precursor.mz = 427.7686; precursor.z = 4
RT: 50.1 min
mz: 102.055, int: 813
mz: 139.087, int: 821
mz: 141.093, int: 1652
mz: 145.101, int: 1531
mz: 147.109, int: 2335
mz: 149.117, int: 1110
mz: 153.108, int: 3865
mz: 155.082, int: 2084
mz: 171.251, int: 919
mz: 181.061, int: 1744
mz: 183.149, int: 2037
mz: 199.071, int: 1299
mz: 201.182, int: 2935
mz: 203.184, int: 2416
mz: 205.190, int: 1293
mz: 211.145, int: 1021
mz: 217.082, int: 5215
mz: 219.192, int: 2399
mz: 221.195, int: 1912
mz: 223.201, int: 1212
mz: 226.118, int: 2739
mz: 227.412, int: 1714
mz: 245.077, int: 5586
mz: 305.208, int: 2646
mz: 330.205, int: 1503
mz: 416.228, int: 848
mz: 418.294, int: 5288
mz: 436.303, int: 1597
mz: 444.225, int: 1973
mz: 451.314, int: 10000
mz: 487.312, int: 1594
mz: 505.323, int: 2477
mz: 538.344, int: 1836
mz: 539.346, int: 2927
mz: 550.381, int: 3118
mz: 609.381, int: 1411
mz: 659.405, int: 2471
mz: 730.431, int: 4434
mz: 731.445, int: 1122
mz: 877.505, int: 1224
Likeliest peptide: (itraq8)-ISPGAFAPLVK(itraq8)
Confidence: very high
Other possibilities: none
Chemical formula: C67[13C]14H134N18[15N]2O19; Monoisotopic mass: 1707.0545 Da; Precursor mass error: -5.4 ppm; Cleavages seen: 7 of 10; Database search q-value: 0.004
Marked peaks:
mz: 102.055, int: 813 none
mz: 139.087, int: 821 none
mz: 141.093, int: 1652 none
mz: 145.101, int: 1531 none
mz: 147.109, int: 2335 none
mz: 149.117, int: 1110 none
mz: 153.108, int: 3865 none
mz: 155.082, int: 2084 none
mz: 171.251, int: 919 none
mz: 181.061, int: 1744 none
mz: 183.149, int: 2037 none
mz: 199.071, int: 1299 none
mz: 201.182, int: 2935 none
mz: 203.184, int: 2416 none
mz: 205.190, int: 1293 none
mz: 211.145, int: 1021 none
mz: 217.082, int: 5215 none
mz: 219.192, int: 2399 none
mz: 221.195, int: 1912 none
mz: 223.201, int: 1212 none
mz: 226.118, int: 2739 int(PGA)
mz: 227.412, int: 1714 none
mz: 245.077, int: 5586 none
mz: 305.208, int: 2646 cleaved tag
mz: 330.205, int: 1503 none
mz: 416.228, int: 848 none
mz: 418.294, int: 5288 b1
mz: 436.303, int: 1597 none
mz: 444.225, int: 1973 none
mz: 451.314, int: 10000 y1
mz: 487.312, int: 1594 b2-H2O
mz: 505.323, int: 2477 b2
mz: 538.344, int: 1836 none
mz: 539.346, int: 2927 none
mz: 550.381, int: 3118 y2
mz: 609.381, int: 1411 none
mz: 659.405, int: 2471 b4
mz: 730.431, int: 4434 b5
mz: 731.445, int: 1122 none
mz: 877.505, int: 1224 b6

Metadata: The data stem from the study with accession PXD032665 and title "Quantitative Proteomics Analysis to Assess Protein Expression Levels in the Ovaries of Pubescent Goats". The biological source of the sample is Capra hircus. Recorded for this sample: strain: Anhui white goat; material: ovary; itraq mix: prepubertal and pubertal ovaries. Proteolysis: trypsin. Run on Q Exactive HF.